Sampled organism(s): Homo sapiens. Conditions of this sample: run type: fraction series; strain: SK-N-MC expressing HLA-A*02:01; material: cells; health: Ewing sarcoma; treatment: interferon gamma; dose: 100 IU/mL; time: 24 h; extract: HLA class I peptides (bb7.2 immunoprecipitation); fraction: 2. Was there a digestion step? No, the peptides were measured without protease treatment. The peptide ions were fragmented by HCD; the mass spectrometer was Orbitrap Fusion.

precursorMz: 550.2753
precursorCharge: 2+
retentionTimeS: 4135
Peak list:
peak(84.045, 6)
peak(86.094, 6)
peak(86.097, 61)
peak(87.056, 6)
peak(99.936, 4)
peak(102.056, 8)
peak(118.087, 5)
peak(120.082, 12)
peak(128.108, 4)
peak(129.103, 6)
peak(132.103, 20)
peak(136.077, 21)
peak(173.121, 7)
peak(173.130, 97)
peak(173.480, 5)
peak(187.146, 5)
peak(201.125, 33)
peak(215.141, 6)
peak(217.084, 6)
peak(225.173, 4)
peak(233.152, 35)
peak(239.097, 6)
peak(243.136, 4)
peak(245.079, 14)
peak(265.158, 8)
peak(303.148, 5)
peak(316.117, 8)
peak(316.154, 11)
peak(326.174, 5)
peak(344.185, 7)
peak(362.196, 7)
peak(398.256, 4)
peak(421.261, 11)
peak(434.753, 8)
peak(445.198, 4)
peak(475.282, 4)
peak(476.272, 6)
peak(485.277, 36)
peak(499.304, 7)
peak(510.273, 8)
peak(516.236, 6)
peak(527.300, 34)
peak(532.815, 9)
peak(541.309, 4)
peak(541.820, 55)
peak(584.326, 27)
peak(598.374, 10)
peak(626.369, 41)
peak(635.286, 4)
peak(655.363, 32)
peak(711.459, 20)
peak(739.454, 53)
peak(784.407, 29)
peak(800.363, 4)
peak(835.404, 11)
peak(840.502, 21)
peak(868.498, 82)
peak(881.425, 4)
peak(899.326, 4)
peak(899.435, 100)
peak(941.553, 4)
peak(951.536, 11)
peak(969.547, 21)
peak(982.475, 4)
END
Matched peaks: 118.087: y1 +V | 265.158: y2 +F | 421.261: y3 +R | 584.326: y4 +Y | 655.363: y5 +A | 784.407: y6 +E | 899.435: y7 +D | 201.125: b2 +SL | 316.154: b3 +D | 445.198: b4 +E | 516.236: b5 +A | 835.404: b7 +YR | 982.475: b8 +F | 881.425: y7-H2O | 173.130: a2 | 217.084: DE-CO internal | 245.079: DE internal | 316.117: DEA internal | 84.045: E-H2O immonium | 86.097: L/I immonium | 102.056: E immonium | 120.082: F immonium | 136.077: Y immonium
Peptide: SLDEAYRFV [firm, 99%]
Modifications: none; Molecular formula: C50H74N12O16; Mass error: +1.3 ppm; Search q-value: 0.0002; Protein match: Dual specificity protein phosphatase 16 (DUSP16, Q9BY84)
Likely interfering peptide: RLQEVIETL, charge 2, m/z 550.82; its peaks: 132.103: y1 | 233.152: y2 | 362.196: y3 | 398.256: b3 | 475.282: y4 | 527.300: b4 | 626.369: b5 | 739.454: b6 | 868.498: b7 | 969.547: b8